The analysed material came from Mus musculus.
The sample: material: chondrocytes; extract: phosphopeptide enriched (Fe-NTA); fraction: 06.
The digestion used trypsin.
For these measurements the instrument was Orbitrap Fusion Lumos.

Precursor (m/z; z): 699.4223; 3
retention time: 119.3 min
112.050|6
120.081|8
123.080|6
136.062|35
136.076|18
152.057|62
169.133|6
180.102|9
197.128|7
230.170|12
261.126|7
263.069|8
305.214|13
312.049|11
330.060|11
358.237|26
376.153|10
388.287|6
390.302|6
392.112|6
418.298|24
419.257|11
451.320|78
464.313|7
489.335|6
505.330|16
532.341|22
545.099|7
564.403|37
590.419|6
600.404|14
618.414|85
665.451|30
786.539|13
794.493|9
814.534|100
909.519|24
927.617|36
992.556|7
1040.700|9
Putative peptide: [+304.2071]-ISLPVILM[+15.9949]DETLK[+304.2071]
Match confidence: 99%
Mass error: -0.4 ppm; Intensity explained: 68%; Bonds covered: 11 of 12; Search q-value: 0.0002; Protein match: Sarcoplasmic/endoplasmic reticulum calcium ATPase 2 (Atp2a2, O55143); Observed mass: 2095.245 Da
Peak assignments:
* 169.133 = PV-CO internal
* 197.128 = PV internal
* 261.126 = LM[+15.9949] internal
* 263.069 = M[+15.9949]D internal
* 305.214 = cleaved tag
* 376.153 = LM[+15.9949]D internal
* 390.302 = a1
* 392.112 = M[+15.9949]DE internal
* 418.298 = b1
* 451.320 = y1
* 505.330 = b2
* 564.403 = y2
* 590.419 = a3
* 600.404 = b3-H2O
* 618.414 = b3
* 665.451 = y3
* 786.539 = a5
* 794.493 = y4
* 814.534 = b5
* 909.519 = y5
* 927.617 = b6
* 992.556 = y6-CH4SO
* 1040.700 = b7